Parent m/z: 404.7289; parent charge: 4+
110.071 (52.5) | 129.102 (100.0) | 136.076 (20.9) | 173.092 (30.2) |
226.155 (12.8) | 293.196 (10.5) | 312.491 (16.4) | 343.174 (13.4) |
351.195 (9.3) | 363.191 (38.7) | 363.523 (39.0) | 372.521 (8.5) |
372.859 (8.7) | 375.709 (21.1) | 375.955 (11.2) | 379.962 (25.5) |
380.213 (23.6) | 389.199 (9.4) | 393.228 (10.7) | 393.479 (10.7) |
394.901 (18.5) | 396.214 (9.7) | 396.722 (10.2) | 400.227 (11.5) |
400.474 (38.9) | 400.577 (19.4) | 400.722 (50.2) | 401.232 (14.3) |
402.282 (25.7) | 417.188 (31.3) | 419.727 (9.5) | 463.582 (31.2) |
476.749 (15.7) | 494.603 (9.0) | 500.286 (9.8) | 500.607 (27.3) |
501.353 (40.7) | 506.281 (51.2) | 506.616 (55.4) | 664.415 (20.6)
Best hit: RMEKRHNYVRKV
Est. probability: 99%
Calculated monoisotopic mass: 1614.8889 Da
Error: -1.5 ppm
Backbone bonds with an ion: 7 of 11
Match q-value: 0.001
From protein: Eukaryotic peptide chain release factor subunit 1 (ETF1, P62495)
Protein's organism: Homo sapiens
Order not fixed by the main ion series: R1-E3, K4-R5, R10-K11
Peak assignments:
110.071 (52.5) = imm H | 129.102 (100.0) = ? | 136.076 (20.9) = imm Y | 173.092 (30.2) = ? |
226.155 (12.8) = ? | 293.196 (10.5) = ? | 312.491 (16.4) = ? | 343.174 (13.4) = ? |
351.195 (9.3) = b5++ | 363.191 (38.7) = ? | 363.523 (39.0) = ? | 372.521 (8.5) = b8+++ |
372.859 (8.7) = b8+++ 13C | 375.709 (21.1) = ? | 375.955 (11.2) = ? | 379.962 (25.5) = ? |
380.213 (23.6) = ? | 389.199 (9.4) = a3 | 393.228 (10.7) = ? | 393.479 (10.7) = ? |
394.901 (18.5) = ? | 396.214 (9.7) = ? | 396.722 (10.2) = ? | 400.227 (11.5) = parent-H2O++++ |
400.474 (38.9) = parent-NH3++++ | 400.577 (19.4) = y9+++ | 400.722 (50.2) = parent-NH3++++ 13C | 401.232 (14.3) = ? |
402.282 (25.7) = y3 | 417.188 (31.3) = b3 | 419.727 (9.5) = b6++ | 463.582 (31.2) = ? |
476.749 (15.7) = b7++ | 494.603 (9.0) = ? | 500.286 (9.8) = b11+++ | 500.607 (27.3) = ? |
501.353 (40.7) = y4 | 506.281 (51.2) = ? | 506.616 (55.4) = ? | 664.415 (20.6) = y5

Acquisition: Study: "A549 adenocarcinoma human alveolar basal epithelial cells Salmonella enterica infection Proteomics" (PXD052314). Organisms in this study: Escherichia coli and Homo sapiens. Experimental condition: strain: A549; material: cells. The peptides under study were measured in the absence of a protease digestion step. The instrument in this experiment was Orbitrap Exploris 480; ions were fragmented by HCD.